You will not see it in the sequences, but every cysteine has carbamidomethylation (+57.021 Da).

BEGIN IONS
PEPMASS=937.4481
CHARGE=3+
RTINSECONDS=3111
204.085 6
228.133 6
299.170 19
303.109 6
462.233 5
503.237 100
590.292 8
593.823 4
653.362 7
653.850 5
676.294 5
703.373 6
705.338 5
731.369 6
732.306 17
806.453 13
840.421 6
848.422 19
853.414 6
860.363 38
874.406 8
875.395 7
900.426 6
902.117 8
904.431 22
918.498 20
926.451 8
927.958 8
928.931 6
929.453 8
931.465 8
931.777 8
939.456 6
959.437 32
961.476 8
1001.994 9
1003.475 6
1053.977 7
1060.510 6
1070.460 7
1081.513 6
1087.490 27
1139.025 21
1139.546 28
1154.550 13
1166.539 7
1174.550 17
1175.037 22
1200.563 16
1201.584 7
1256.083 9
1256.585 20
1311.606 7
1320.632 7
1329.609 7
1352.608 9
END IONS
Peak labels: 503.237 (y4), 732.306 (y6), 860.363 (y7), 959.437 (y8), 1087.490 (y9), 1200.563 (y10), 1329.609 (y11), 1053.977 (y17 2+), 1139.025 (y19 2+), 1174.550 (y20 2+), 1256.083 (y21 2+), 299.170 (b3), 462.233 (b4), 590.292 (b6), 703.373 (b7), 840.421 (b8), 1352.608 (b12), 1070.460 (y9-NH3), 1311.606 (y11-H2O), 853.414 (b15-NH3 2+), 228.133 (int(QV)), 1256.585 (y21 2+ isotope)
Best candidate: VAQYAGLHYYADKELQVQNDPACR selected as M+1 [90%]
Monoisotopic mass: 2808.3290 Da; Share of listed intensity explained: 55%; Measured neutral mass: 2809.322 Da (M+1 peak); Residues the ladder does not order: V1-Q3, Y9-D12, N19-D20, P21-R24

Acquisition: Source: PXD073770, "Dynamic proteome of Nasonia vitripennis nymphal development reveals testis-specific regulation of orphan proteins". The sample under study is from Nasonia vitripennis. The proteins underwent trypsin digestion. Source instrument: Q Exactive HF.